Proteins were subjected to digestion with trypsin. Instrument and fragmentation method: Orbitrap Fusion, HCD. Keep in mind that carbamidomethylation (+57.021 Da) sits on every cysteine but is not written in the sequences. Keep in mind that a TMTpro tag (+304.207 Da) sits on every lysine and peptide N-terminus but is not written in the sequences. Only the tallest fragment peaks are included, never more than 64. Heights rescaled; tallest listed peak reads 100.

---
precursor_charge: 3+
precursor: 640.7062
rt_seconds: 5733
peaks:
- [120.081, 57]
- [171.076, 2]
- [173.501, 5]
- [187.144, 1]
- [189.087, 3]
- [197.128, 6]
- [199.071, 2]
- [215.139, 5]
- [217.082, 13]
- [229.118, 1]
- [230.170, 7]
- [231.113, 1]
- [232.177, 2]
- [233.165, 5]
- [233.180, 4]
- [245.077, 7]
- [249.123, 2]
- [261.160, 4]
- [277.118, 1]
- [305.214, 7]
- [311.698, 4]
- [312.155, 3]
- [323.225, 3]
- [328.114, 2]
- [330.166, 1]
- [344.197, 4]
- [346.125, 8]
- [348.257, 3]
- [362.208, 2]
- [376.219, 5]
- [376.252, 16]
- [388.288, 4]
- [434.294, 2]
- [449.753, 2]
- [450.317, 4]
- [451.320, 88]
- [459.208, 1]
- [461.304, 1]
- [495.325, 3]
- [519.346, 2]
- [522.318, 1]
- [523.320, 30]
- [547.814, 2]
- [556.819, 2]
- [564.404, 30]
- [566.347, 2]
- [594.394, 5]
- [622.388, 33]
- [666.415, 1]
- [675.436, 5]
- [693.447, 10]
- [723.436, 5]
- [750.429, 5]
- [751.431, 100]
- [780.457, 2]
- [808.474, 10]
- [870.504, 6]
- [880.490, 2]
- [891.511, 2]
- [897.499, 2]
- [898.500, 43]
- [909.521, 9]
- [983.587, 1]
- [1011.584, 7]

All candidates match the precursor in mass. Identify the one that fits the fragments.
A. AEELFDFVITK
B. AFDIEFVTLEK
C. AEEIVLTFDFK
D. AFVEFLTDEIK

D, that is, AFVEFLTDEIK. A count of matched b and y ions gives 2 for A, 6 for B, 2 for C and 11 for D.

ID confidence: 99%
Fragment matches:
ion	m/z
immonium F	120.081
LT-CO internal	187.144
TD-CO internal	189.087
LT-H2O internal	197.128
TD-H2O internal	199.071
LT internal	215.139
TD internal	217.082
VE internal	229.118
FL-CO internal	233.165
DE internal	245.077
EF-CO internal	249.123
FL internal	261.160
EF internal	277.118
whole tag	305.214
LTD-H2O internal	312.155
TDE-H2O internal	328.114
LTD internal	330.166
FLT-H2O internal	344.197
TDE internal	346.125
a1	348.257
FLT internal	362.208
b1	376.252
y1-NH3	434.294
y1	451.320
LTDE internal	459.208
a2	495.325
b2	523.320
y2	564.404
a3	594.394
b3	622.388
y3-H2O	675.436
y3	693.447
a4	723.436
b4	751.431
y4	808.474
a5	870.504
b5-H2O	880.490
y5-H2O	891.511
b5	898.500
y5	909.521
a6	983.587
b6	1011.584